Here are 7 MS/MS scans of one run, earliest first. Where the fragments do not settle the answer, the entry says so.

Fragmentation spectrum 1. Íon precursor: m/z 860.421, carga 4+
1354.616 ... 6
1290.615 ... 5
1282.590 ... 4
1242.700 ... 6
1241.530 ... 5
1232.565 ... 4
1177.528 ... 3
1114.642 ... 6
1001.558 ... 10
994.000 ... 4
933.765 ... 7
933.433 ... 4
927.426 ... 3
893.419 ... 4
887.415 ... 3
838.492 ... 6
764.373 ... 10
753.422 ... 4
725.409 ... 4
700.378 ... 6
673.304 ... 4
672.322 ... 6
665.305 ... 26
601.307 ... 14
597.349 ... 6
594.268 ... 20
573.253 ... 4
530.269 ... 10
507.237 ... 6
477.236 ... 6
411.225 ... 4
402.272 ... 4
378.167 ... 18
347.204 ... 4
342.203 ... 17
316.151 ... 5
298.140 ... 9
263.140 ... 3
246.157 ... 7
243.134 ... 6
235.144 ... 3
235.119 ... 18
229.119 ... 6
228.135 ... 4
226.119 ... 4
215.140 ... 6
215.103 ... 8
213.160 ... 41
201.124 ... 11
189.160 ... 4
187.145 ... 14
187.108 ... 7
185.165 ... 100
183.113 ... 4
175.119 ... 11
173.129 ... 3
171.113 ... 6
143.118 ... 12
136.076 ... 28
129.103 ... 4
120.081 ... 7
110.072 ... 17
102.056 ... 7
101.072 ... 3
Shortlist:
1) VIEVSLPHTSYSIVC(cam)YHVLC(cam)TSEVASNM(ox)AR: highly likely
Chemical formula: C148H236N40O48S3
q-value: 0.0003
Annotation:
1354.616 ... 6 <y12>
1290.615 ... 5 <y12-CH4SO>
1282.590 ... 4 <y22++>
1242.700 ... 6 <unassigned>
1241.530 ... 5 <y11>
1232.565 ... 4 <unassigned>
1177.528 ... 3 <y11-CH4SO>
1114.642 ... 6 <unassigned>
1001.558 ... 10 <unassigned>
994.000 ... 4 <unassigned>
933.765 ... 7 <y24+++ isotope>
933.433 ... 4 <y24+++>
927.426 ... 3 <unassigned>
893.419 ... 4 <y8>
887.415 ... 3 <unassigned>
838.492 ... 6 <unassigned>
764.373 ... 10 <y7>
753.422 ... 4 <unassigned>
725.409 ... 4 <unassigned>
700.378 ... 6 <y7-CH4SO>
673.304 ... 4 <unassigned>
672.322 ... 6 <unassigned>
665.305 ... 26 <y6>
601.307 ... 14 <y6-CH4SO>
597.349 ... 6 <unassigned>
594.268 ... 20 <y5>
573.253 ... 4 <unassigned>
530.269 ... 10 <y5-CH4SO>
507.237 ... 6 <y4>
477.236 ... 6 <unassigned>
411.225 ... 4 <unassigned>
402.272 ... 4 <unassigned>
378.167 ... 18 <unassigned>
347.204 ... 4 <unassigned>
342.203 ... 17 <b3>
316.151 ... 5 <internal EVS>
298.140 ... 9 <internal EVS-H2O>
263.140 ... 3 <unassigned>
246.157 ... 7 <y2>
243.134 ... 6 <internal IE>
235.144 ... 3 <unassigned>
235.119 ... 18 <internal PH>
229.119 ... 6 <internal EV>
228.135 ... 4 <unassigned>
226.119 ... 4 <unassigned>
215.140 ... 6 <internal IE-CO>
215.103 ... 8 <unassigned>
213.160 ... 41 <b2>
201.124 ... 11 <internal SL>
189.160 ... 4 <unassigned>
187.145 ... 14 <unassigned>
187.108 ... 7 <internal VS>
185.165 ... 100 <a2>
183.113 ... 4 <internal SL-H2O>
175.119 ... 11 <y1>
173.129 ... 3 <internal SL-CO>
171.113 ... 6 <internal VA>
143.118 ... 12 <internal VA-CO>
136.076 ... 28 <immonium Y>
129.103 ... 4 <unassigned>
120.081 ... 7 <unassigned>
110.072 ... 17 <immonium H>
102.056 ... 7 <immonium E>
101.072 ... 3 <unassigned>
Likely interfering peptide: DVYVQLYLQHLTAR, charge 2, m/z 859.97; its peaks: b2 (215.103) | y3 (347.204) | b3 (378.167) | b4 (477.236) | y5 (597.349) | y6 (725.409) | y7 (838.492) | y8 (1001.558) | y9 (1114.642) | y10 (1242.700)

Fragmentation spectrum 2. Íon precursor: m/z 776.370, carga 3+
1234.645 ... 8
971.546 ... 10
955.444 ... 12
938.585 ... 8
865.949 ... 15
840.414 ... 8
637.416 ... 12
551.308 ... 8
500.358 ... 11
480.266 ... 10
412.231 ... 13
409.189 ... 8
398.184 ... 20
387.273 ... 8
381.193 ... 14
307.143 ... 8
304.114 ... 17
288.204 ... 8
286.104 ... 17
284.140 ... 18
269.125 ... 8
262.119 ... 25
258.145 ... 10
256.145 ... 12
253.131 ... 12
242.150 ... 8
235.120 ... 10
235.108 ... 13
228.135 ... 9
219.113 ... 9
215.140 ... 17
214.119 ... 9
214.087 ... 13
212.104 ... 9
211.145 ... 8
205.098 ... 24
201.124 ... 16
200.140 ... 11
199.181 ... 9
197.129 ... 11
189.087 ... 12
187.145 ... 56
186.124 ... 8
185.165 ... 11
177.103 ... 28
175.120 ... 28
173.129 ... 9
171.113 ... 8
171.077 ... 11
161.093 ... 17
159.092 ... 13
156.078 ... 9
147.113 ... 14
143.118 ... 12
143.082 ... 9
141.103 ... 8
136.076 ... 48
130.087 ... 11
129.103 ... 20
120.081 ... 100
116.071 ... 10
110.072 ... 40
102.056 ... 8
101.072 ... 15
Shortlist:
1) TSDFM(ox)PWNVFDGK(gg)LFHQK: highly likely
Chemical formula: C107H151N27O30S
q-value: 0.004
Annotation:
1234.645 ... 8 <unassigned>
971.546 ... 10 <y7>
955.444 ... 12 <unassigned>
938.585 ... 8 <unassigned>
865.949 ... 15 <unassigned>
840.414 ... 8 <unassigned>
637.416 ... 12 <unassigned>
551.308 ... 8 <unassigned>
500.358 ... 11 <unassigned>
480.266 ... 10 <unassigned>
412.231 ... 13 <y3>
409.189 ... 8 <unassigned>
398.184 ... 20 <internal PWN>
387.273 ... 8 <unassigned>
381.193 ... 14 <unassigned>
307.143 ... 8 <unassigned>
304.114 ... 17 <b3>
288.204 ... 8 <unassigned>
286.104 ... 17 <b3-H2O>
284.140 ... 18 <unassigned>
269.125 ... 8 <unassigned>
262.119 ... 25 <unassigned>
258.145 ... 10 <y2-NH3>
256.145 ... 12 <unassigned>
253.131 ... 12 <unassigned>
242.150 ... 8 <unassigned>
235.120 ... 10 <unassigned>
235.108 ... 13 <unassigned>
228.135 ... 9 <unassigned>
219.113 ... 9 <unassigned>
215.140 ... 17 <unassigned>
214.119 ... 9 <unassigned>
214.087 ... 13 <unassigned>
212.104 ... 9 <unassigned>
211.145 ... 8 <unassigned>
205.098 ... 24 <unassigned>
201.124 ... 16 <unassigned>
200.140 ... 11 <unassigned>
199.181 ... 9 <unassigned>
197.129 ... 11 <unassigned>
189.087 ... 12 <b2>
187.145 ... 56 <unassigned>
186.124 ... 8 <unassigned>
185.165 ... 11 <unassigned>
177.103 ... 28 <unassigned>
175.120 ... 28 <unassigned>
173.129 ... 9 <unassigned>
171.113 ... 8 <unassigned>
171.077 ... 11 <b2-H2O>
161.093 ... 17 <a2>
159.092 ... 13 <immonium W>
156.078 ... 9 <unassigned>
147.113 ... 14 <y1>
143.118 ... 12 <unassigned>
143.082 ... 9 <unassigned>
141.103 ... 8 <unassigned>
136.076 ... 48 <unassigned>
130.087 ... 11 <y1-NH3>
129.103 ... 20 <y1-H2O>
120.081 ... 100 <immonium F>
116.071 ... 10 <unassigned>
110.072 ... 40 <immonium H>
102.056 ... 8 <unassigned>
101.072 ... 15 <immonium Q>

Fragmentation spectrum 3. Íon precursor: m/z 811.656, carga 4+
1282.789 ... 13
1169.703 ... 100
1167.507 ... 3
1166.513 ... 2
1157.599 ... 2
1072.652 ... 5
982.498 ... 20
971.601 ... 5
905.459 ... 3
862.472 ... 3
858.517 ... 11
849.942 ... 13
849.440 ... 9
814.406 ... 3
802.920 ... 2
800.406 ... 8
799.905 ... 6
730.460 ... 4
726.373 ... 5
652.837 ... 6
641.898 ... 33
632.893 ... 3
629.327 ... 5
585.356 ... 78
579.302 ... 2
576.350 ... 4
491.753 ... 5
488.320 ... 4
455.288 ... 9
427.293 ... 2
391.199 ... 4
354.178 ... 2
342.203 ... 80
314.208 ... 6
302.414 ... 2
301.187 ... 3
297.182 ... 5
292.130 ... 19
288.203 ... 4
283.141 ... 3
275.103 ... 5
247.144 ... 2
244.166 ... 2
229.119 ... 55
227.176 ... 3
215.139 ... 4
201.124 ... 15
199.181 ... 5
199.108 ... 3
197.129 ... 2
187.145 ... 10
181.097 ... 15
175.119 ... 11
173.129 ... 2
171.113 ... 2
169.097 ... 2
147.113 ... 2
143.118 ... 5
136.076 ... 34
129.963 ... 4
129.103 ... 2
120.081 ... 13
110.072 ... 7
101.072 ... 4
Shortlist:
1) VPEFDGK(gg)NVSSILGFDSNQLPANAPIEDR: about even
Annotation:
1282.789 ... 13 <unassigned>
1169.703 ... 100 <unassigned>
1167.507 ... 3 <unassigned>
1166.513 ... 2 <unassigned>
1157.599 ... 2 <unassigned>
1072.652 ... 5 <unassigned>
982.498 ... 20 <y9>
971.601 ... 5 <unassigned>
905.459 ... 3 <unassigned>
862.472 ... 3 <unassigned>
858.517 ... 11 <unassigned>
849.942 ... 13 <unassigned>
849.440 ... 9 <unassigned>
814.406 ... 3 <y7>
802.920 ... 2 <unassigned>
800.406 ... 8 <unassigned>
799.905 ... 6 <unassigned>
730.460 ... 4 <unassigned>
726.373 ... 5 <unassigned>
652.837 ... 6 <unassigned>
641.898 ... 33 <unassigned>
632.893 ... 3 <unassigned>
629.327 ... 5 <y5>
585.356 ... 78 <unassigned>
579.302 ... 2 <unassigned>
576.350 ... 4 <unassigned>
491.753 ... 5 <y9++>
488.320 ... 4 <unassigned>
455.288 ... 9 <unassigned>
427.293 ... 2 <unassigned>
391.199 ... 4 <unassigned>
354.178 ... 2 <unassigned>
342.203 ... 80 <unassigned>
314.208 ... 6 <unassigned>
302.414 ... 2 <unassigned>
301.187 ... 3 <unassigned>
297.182 ... 5 <unassigned>
292.130 ... 19 <unassigned>
288.203 ... 4 <unassigned>
283.141 ... 3 <unassigned>
275.103 ... 5 <unassigned>
247.144 ... 2 <unassigned>
244.166 ... 2 <unassigned>
229.119 ... 55 <unassigned>
227.176 ... 3 <unassigned>
215.139 ... 4 <unassigned>
201.124 ... 15 <unassigned>
199.181 ... 5 <unassigned>
199.108 ... 3 <unassigned>
197.129 ... 2 <b2>
187.145 ... 10 <unassigned>
181.097 ... 15 <unassigned>
175.119 ... 11 <y1>
173.129 ... 2 <unassigned>
171.113 ... 2 <unassigned>
169.097 ... 2 <unassigned>
147.113 ... 2 <unassigned>
143.118 ... 5 <unassigned>
136.076 ... 34 <unassigned>
129.963 ... 4 <unassigned>
129.103 ... 2 <unassigned>
120.081 ... 13 <immonium F>
110.072 ... 7 <unassigned>
101.072 ... 4 <immonium Q>

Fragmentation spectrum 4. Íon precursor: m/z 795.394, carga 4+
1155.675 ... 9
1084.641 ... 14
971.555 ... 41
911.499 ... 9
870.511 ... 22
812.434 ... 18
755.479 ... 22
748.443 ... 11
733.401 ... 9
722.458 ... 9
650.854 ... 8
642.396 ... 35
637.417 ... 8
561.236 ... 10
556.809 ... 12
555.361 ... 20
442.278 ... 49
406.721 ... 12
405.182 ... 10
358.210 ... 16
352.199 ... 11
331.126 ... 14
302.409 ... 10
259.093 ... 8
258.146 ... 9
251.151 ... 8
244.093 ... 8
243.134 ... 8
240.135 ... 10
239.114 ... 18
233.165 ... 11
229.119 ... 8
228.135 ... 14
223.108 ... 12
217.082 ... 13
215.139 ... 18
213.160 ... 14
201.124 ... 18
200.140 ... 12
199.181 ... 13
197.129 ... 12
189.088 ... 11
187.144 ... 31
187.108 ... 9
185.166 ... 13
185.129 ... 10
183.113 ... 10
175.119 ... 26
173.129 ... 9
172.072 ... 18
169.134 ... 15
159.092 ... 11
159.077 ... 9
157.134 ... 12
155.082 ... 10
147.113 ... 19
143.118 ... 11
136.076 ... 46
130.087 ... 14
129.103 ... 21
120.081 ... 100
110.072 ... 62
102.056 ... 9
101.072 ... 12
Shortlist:
1) SENLEVSSSFNYSVLQHLGQFPPLM(ox)PNK: about even
Annotation:
1155.675 ... 9 <unassigned>
1084.641 ... 14 <unassigned>
971.555 ... 41 <unassigned>
911.499 ... 9 <unassigned>
870.511 ... 22 <unassigned>
812.434 ... 18 <y7>
755.479 ... 22 <unassigned>
748.443 ... 11 <unassigned>
733.401 ... 9 <unassigned>
722.458 ... 9 <unassigned>
650.854 ... 8 <unassigned>
642.396 ... 35 <unassigned>
637.417 ... 8 <unassigned>
561.236 ... 10 <unassigned>
556.809 ... 12 <unassigned>
555.361 ... 20 <unassigned>
442.278 ... 49 <unassigned>
406.721 ... 12 <y7++>
405.182 ... 10 <unassigned>
358.210 ... 16 <y3>
352.199 ... 11 <unassigned>
331.126 ... 14 <b3>
302.409 ... 10 <unassigned>
259.093 ... 8 <unassigned>
258.146 ... 9 <unassigned>
251.151 ... 8 <unassigned>
244.093 ... 8 <unassigned>
243.134 ... 8 <unassigned>
240.135 ... 10 <unassigned>
239.114 ... 18 <unassigned>
233.165 ... 11 <unassigned>
229.119 ... 8 <unassigned>
228.135 ... 14 <unassigned>
223.108 ... 12 <unassigned>
217.082 ... 13 <b2>
215.139 ... 18 <unassigned>
213.160 ... 14 <unassigned>
201.124 ... 18 <unassigned>
200.140 ... 12 <unassigned>
199.181 ... 13 <unassigned>
197.129 ... 12 <unassigned>
189.088 ... 11 <a2>
187.144 ... 31 <unassigned>
187.108 ... 9 <unassigned>
185.166 ... 13 <unassigned>
185.129 ... 10 <unassigned>
183.113 ... 10 <unassigned>
175.119 ... 26 <unassigned>
173.129 ... 9 <unassigned>
172.072 ... 18 <unassigned>
169.134 ... 15 <unassigned>
159.092 ... 11 <unassigned>
159.077 ... 9 <unassigned>
157.134 ... 12 <unassigned>
155.082 ... 10 <unassigned>
147.113 ... 19 <y1>
143.118 ... 11 <unassigned>
136.076 ... 46 <immonium Y>
130.087 ... 14 <y1-NH3>
129.103 ... 21 <y1-H2O>
120.081 ... 100 <immonium F>
110.072 ... 62 <immonium H>
102.056 ... 9 <immonium E>
101.072 ... 12 <immonium Q>

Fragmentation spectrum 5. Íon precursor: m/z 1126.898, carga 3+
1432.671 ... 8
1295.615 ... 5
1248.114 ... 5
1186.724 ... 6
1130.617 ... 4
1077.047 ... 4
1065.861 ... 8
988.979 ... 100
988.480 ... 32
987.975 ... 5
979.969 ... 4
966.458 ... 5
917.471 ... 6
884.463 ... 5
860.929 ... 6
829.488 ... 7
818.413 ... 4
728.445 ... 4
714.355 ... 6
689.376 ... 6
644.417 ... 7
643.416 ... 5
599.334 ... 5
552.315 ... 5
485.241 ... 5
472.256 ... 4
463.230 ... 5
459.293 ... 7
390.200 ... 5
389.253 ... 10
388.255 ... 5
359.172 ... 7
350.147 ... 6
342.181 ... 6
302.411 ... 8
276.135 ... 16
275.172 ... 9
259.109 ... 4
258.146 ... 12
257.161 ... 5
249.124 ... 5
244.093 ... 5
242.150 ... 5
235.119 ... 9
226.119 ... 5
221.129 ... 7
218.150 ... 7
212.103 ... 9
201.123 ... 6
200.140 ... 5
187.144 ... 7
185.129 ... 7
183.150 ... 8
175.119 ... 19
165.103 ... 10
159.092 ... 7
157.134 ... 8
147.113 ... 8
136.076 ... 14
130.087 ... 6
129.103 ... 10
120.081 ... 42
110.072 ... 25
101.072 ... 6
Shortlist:
1) AIFTGHSAVVEDVAWHLLHESLFGSVADDQK: highly likely
Chemical formula: C153H228N40O47
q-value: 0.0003
Annotation:
1432.671 ... 8 <y13>
1295.615 ... 5 <y12>
1248.114 ... 5 <y22++>
1186.724 ... 6 <unassigned>
1130.617 ... 4 <unassigned>
1077.047 ... 4 <unassigned>
1065.861 ... 8 <unassigned>
988.979 ... 100 <unassigned>
988.480 ... 32 <unassigned>
987.975 ... 5 <unassigned>
979.969 ... 4 <unassigned>
966.458 ... 5 <y9>
917.471 ... 6 <b17++>
884.463 ... 5 <b9>
860.929 ... 6 <b16++>
829.488 ... 7 <unassigned>
818.413 ... 4 <unassigned>
728.445 ... 4 <unassigned>
714.355 ... 6 <b7>
689.376 ... 6 <unassigned>
644.417 ... 7 <unassigned>
643.416 ... 5 <unassigned>
599.334 ... 5 <unassigned>
552.315 ... 5 <unassigned>
485.241 ... 5 <unassigned>
472.256 ... 4 <b5-H2O>
463.230 ... 5 <unassigned>
459.293 ... 7 <unassigned>
390.200 ... 5 <y3>
389.253 ... 10 <unassigned>
388.255 ... 5 <unassigned>
359.172 ... 7 <unassigned>
350.147 ... 6 <unassigned>
342.181 ... 6 <unassigned>
302.411 ... 8 <unassigned>
276.135 ... 16 <unassigned>
275.172 ... 9 <y2>
259.109 ... 4 <unassigned>
258.146 ... 12 <y2-NH3>
257.161 ... 5 <y2-H2O>
249.124 ... 5 <unassigned>
244.093 ... 5 <unassigned>
242.150 ... 5 <unassigned>
235.119 ... 9 <unassigned>
226.119 ... 5 <unassigned>
221.129 ... 7 <unassigned>
218.150 ... 7 <unassigned>
212.103 ... 9 <unassigned>
201.123 ... 6 <unassigned>
200.140 ... 5 <unassigned>
187.144 ... 7 <unassigned>
185.129 ... 7 <b2>
183.150 ... 8 <unassigned>
175.119 ... 19 <unassigned>
165.103 ... 10 <unassigned>
159.092 ... 7 <immonium W>
157.134 ... 8 <a2>
147.113 ... 8 <y1>
136.076 ... 14 <unassigned>
130.087 ... 6 <y1-NH3>
129.103 ... 10 <y1-H2O>
120.081 ... 42 <immonium F>
110.072 ... 25 <immonium H>
101.072 ... 6 <immonium Q>

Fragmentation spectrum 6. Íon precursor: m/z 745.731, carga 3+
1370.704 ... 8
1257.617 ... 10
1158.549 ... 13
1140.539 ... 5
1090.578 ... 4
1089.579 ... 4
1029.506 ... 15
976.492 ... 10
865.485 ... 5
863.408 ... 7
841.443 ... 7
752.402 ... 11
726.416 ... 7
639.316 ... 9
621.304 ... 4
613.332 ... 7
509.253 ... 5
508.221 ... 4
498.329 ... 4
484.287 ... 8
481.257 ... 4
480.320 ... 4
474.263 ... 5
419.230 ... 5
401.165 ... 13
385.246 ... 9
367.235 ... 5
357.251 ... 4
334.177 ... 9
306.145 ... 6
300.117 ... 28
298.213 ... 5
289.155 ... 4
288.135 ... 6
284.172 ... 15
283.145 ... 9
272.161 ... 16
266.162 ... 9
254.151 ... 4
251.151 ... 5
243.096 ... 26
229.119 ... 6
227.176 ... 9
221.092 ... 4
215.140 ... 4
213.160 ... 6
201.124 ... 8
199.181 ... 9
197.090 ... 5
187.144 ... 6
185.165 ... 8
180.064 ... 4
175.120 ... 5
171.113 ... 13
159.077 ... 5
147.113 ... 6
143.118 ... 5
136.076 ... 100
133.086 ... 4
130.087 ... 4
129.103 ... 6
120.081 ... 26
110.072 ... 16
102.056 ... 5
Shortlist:
1) IGYFSALILVEGMDIESLHK: almost certain
Chemical formula: C103H163N23O30S
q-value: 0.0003
Annotation:
1370.704 ... 8 <y12>
1257.617 ... 10 <y11>
1158.549 ... 13 <y10>
1140.539 ... 5 <y10-H2O>
1090.578 ... 4 <unassigned>
1089.579 ... 4 <unassigned>
1029.506 ... 15 <y9>
976.492 ... 10 <unassigned>
865.485 ... 5 <b8>
863.408 ... 7 <unassigned>
841.443 ... 7 <y7>
752.402 ... 11 <b7>
726.416 ... 7 <y6>
639.316 ... 9 <b6>
621.304 ... 4 <b6-H2O>
613.332 ... 7 <y5>
509.253 ... 5 <unassigned>
508.221 ... 4 <unassigned>
498.329 ... 4 <unassigned>
484.287 ... 8 <y4>
481.257 ... 4 <unassigned>
480.320 ... 4 <unassigned>
474.263 ... 5 <unassigned>
419.230 ... 5 <internal FSAL>
401.165 ... 13 <unassigned>
385.246 ... 9 <internal SALI>
367.235 ... 5 <unassigned>
357.251 ... 4 <unassigned>
334.177 ... 9 <b3>
306.145 ... 6 <internal FSA>
300.117 ... 28 <unassigned>
298.213 ... 5 <internal ALI>
289.155 ... 4 <unassigned>
288.135 ... 6 <internal FSA-H2O>
284.172 ... 15 <y2>
283.145 ... 9 <unassigned>
272.161 ... 16 <internal SAL>
266.162 ... 9 <y2-H2O>
254.151 ... 4 <internal SAL-H2O>
251.151 ... 5 <internal LH>
243.096 ... 26 <unassigned>
229.119 ... 6 <internal VE>
227.176 ... 9 <internal LI>
221.092 ... 4 <internal GY>
215.140 ... 4 <unassigned>
213.160 ... 6 <internal LV>
201.124 ... 8 <internal SL>
199.181 ... 9 <internal LI-CO>
197.090 ... 5 <unassigned>
187.144 ... 6 <unassigned>
185.165 ... 8 <internal LV-CO>
180.064 ... 4 <unassigned>
175.120 ... 5 <unassigned>
171.113 ... 13 <b2>
159.077 ... 5 <internal SA>
147.113 ... 6 <y1>
143.118 ... 5 <a2>
136.076 ... 100 <immonium Y>
133.086 ... 4 <unassigned>
130.087 ... 4 <y1-NH3>
129.103 ... 6 <y1-H2O>
120.081 ... 26 <immonium F>
110.072 ... 16 <immonium H>
102.056 ... 5 <immonium E>

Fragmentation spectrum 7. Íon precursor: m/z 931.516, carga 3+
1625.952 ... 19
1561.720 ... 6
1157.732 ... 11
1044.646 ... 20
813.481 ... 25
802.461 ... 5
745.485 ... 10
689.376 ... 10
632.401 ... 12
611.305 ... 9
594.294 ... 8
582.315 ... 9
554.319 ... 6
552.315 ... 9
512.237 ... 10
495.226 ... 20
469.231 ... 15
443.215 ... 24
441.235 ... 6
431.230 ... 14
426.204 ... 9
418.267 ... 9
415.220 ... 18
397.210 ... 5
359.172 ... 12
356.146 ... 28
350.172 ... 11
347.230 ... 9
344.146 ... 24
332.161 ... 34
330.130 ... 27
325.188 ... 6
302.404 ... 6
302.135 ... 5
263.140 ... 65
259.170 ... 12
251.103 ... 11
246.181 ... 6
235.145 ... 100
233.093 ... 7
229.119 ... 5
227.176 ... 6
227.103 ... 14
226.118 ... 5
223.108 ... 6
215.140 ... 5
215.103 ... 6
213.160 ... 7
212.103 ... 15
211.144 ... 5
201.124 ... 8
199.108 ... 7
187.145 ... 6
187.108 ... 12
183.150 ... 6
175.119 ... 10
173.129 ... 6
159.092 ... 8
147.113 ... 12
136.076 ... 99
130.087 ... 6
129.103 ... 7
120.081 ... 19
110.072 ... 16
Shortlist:
1) YVYSVLDDVIPEEILGK(gg)ITLATVK: highly likely
Chemical formula: C129H210N28O40
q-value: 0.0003
Annotation:
1625.952 ... 19 <y14>
1561.720 ... 6 <unassigned>
1157.732 ... 11 <y10>
1044.646 ... 20 <y9>
813.481 ... 25 <y14++>
802.461 ... 5 <unassigned>
745.485 ... 10 <y7>
689.376 ... 10 <unassigned>
632.401 ... 12 <y6>
611.305 ... 9 <unassigned>
594.294 ... 8 <b5-H2O>
582.315 ... 9 <internal PEEIL>
554.319 ... 6 <unassigned>
552.315 ... 9 <unassigned>
512.237 ... 10 <unassigned>
495.226 ... 20 <b4-H2O>
469.231 ... 15 <internal IPEE>
443.215 ... 24 <internal VLDD>
441.235 ... 6 <unassigned>
431.230 ... 14 <unassigned>
426.204 ... 9 <b3>
418.267 ... 9 <y4>
415.220 ... 18 <internal SVLD>
397.210 ... 5 <unassigned>
359.172 ... 12 <unassigned>
356.146 ... 28 <internal PEE>
350.172 ... 11 <internal VYS>
347.230 ... 9 <y3>
344.146 ... 24 <internal LDD>
332.161 ... 34 <internal VYS-H2O>
330.130 ... 27 <internal DDV>
325.188 ... 6 <unassigned>
302.404 ... 6 <unassigned>
302.135 ... 5 <unassigned>
263.140 ... 65 <b2>
259.170 ... 12 <unassigned>
251.103 ... 11 <internal YS>
246.181 ... 6 <y2>
235.145 ... 100 <a2>
233.093 ... 7 <internal YS-H2O>
229.119 ... 5 <internal LD>
227.176 ... 6 <internal IL>
227.103 ... 14 <internal PE>
226.118 ... 5 <unassigned>
223.108 ... 6 <internal YS-CO>
215.140 ... 5 <internal IT>
215.103 ... 6 <internal DV>
213.160 ... 7 <internal VL>
212.103 ... 15 <unassigned>
211.144 ... 5 <internal IP>
201.124 ... 8 <y4-NH3++>
199.108 ... 7 <internal PE-CO>
187.145 ... 6 <internal IT-CO>
187.108 ... 12 <internal SV>
183.150 ... 6 <internal IP-CO>
175.119 ... 10 <unassigned>
173.129 ... 6 <unassigned>
159.092 ... 8 <unassigned>
147.113 ... 12 <y1>
136.076 ... 99 <immonium Y>
130.087 ... 6 <y1-NH3>
129.103 ... 7 <y1-H2O>
120.081 ... 19 <unassigned>
110.072 ... 16 <unassigned>

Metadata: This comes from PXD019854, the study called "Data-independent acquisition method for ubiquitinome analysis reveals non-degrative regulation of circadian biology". Material from Homo sapiens was analysed. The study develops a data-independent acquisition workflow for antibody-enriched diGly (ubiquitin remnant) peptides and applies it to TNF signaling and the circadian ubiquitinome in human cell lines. Lysis in SDC buffer, reduction/alkylation, trypsin/LysC digestion; basic reversed-phase fractionation into 96 fractions concatenated into pools; K-ε-GG antibody diGly enrichment; nanoLC (50 cm C18) on Q Exactive HF-X, DDA Top12 HCD for library. The proteins had been digested by trypsin. Fragmentation by HCD.